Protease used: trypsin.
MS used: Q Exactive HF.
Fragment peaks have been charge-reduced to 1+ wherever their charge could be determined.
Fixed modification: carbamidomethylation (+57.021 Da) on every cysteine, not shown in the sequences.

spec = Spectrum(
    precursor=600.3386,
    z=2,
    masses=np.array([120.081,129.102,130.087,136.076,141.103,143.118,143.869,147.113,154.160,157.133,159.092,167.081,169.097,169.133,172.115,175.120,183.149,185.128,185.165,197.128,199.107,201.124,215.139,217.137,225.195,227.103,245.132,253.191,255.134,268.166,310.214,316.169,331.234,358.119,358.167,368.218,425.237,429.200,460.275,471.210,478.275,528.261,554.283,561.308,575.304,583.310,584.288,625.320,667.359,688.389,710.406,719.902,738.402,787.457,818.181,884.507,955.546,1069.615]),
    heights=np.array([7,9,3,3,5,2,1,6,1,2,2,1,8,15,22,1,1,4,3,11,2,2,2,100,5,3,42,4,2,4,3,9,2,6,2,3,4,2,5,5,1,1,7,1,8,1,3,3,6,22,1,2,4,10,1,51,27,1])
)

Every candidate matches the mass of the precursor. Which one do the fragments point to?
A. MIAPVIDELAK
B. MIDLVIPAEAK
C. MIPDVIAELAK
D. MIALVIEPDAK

Result: A, MIAPVIDELAK. Looking at matched b and y ions, we get 11 for A, 4 for B, 6 for C and 6 for D.

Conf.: 99%
Marked peaks: 129.102 y1-H2O; 130.087 y1-NH3; 141.103 AP-CO internal; 147.113 y1; 157.133 IA-CO internal; 169.097 AP internal; 169.133 PV-CO internal; 185.128 IA internal; 197.128 PV internal; 201.124 y2-NH3; 217.137 a2; 245.132 b2; 268.166 APV internal; 310.214 PVI internal; 316.169 b3; 331.234 y3; 425.237 PVID internal; 429.200 DELA internal; 460.275 y4; 478.275 y9++; 554.283 PVIDE internal; 575.304 y5; 688.389 y6; 787.457 y7; 884.507 y8; 955.546 y9